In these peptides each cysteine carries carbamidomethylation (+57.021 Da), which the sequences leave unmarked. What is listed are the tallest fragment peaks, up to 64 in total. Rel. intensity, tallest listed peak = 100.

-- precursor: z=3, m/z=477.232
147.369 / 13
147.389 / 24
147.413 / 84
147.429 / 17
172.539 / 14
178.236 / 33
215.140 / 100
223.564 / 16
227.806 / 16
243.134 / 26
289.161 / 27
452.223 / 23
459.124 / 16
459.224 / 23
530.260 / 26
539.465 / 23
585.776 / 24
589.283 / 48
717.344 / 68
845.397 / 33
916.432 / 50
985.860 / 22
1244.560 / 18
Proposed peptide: LEEAAAQQHYNR (99%)
PTMs: none; Chemical formula: C60H92N20O21; Calculated monoisotopic mass: 1428.6746 Da; Share of listed intensity explained: 54%; Source protein: Spectrin alpha chain isoform X1 (LOC113494614, A0A7E5VKL6); Taxon: Trichoplusia ni; Order taken from the database: L1-E2, E3-A5, N11-R12
Assigned peaks:
215.140,a2
243.134,b2
289.161,y2
452.223,y3
585.776,y10-NH3++
589.283,y4
717.344,y5
845.397,y6
916.432,y7

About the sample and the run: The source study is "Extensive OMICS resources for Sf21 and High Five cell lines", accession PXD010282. The study covers Spodoptera frugiperda and Trichoplusia ni. Conditions of this sample: strain: High Five; material: cells; extract: tryptic peptides, high pH reversed-phase prefractionated; method: MaxQuant Andromeda peak list, HCD FTMS. Protein cleavage by trypsin. Fragments with a clear isotope pattern were recalculated as singly charged ions.